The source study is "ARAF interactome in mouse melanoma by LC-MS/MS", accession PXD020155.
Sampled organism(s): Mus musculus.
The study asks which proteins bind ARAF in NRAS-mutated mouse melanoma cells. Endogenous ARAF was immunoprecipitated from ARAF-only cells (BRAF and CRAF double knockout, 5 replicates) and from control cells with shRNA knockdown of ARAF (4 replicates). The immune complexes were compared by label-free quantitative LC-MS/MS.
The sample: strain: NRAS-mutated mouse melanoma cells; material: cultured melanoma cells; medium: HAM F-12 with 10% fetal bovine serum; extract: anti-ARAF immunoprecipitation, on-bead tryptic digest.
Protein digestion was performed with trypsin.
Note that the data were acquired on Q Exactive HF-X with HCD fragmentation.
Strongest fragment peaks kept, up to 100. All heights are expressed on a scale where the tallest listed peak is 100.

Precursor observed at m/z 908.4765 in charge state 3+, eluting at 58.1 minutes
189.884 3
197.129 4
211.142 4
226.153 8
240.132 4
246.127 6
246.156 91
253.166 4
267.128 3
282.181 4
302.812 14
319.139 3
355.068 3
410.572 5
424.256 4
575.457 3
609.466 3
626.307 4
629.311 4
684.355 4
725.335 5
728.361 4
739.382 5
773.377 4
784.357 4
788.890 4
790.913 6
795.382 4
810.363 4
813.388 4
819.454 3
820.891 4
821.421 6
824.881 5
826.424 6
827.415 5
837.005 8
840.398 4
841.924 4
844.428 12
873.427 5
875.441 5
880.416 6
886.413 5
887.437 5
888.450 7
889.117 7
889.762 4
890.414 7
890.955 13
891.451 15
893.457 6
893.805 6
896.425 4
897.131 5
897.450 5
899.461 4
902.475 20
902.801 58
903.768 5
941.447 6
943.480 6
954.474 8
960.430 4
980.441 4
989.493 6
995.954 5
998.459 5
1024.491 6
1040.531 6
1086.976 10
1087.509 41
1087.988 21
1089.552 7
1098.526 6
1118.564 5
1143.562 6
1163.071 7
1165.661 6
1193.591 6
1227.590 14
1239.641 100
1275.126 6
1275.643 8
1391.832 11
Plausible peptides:
#1 IREFSLAGGIWHGRAEGLQVGQDAR (0.90)
Modifications: none | Formula: C119H187N39O35 | Calculated monoisotopic mass: 2722.4052 Da | Precursor mass error: +0.9 ppm | Share of listed intensity explained: 49% | Cleavages seen: 12 of 24 | Measured neutral mass: 2722.408 Da
Peak identities: y2 = 246.156 | b2-NH3 = 253.166 | b12^2 = 684.355 | y7 = 773.377 | b14^2 = 790.913 | b15^2 = 826.424 | y15^2 = 840.398 | y16-NH3^2 = 888.450 | b16^2 = 890.955 | b16^2 iso1 = 891.451 | precursor-H2O^3 = 902.475 | precursor-NH3^3 = 902.801 | y9 = 943.480 | y19^2 = 989.493 | y21^2 = 1089.552 | y11 = 1143.562 | y22^2 = 1163.071 | y23^2 = 1227.590 | b23^2 = 1239.641 | b24^2 = 1275.126